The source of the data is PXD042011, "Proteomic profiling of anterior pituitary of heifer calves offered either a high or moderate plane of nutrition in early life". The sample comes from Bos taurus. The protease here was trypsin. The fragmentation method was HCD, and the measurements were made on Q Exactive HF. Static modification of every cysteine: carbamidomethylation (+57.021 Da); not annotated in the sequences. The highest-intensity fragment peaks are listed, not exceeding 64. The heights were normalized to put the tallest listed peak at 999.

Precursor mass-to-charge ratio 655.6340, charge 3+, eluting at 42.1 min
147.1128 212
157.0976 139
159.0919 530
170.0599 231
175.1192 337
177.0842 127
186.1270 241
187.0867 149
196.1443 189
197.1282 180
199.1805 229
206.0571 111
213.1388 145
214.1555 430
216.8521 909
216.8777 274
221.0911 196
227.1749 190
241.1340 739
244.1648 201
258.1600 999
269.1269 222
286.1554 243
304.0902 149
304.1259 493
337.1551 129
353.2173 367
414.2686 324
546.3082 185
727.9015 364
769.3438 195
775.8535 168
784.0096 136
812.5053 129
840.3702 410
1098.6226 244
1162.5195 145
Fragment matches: 175.12 y1 +R; 546.31 y4 +RNT; 775.85 y12^2+; 840.37 y13^2+ +E; 286.16 b2 +WV; 258.16 a2; 159.09 imm. W
Best candidate: WVEQEGPEYWDRNTR
Confidence: 0.90
Molecular formula: C87H121N25O28 | Mass error: -0.6 ppm | Backbone bonds with an ion: 4 of 14 | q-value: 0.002 | Observed mass: 1963.880 Da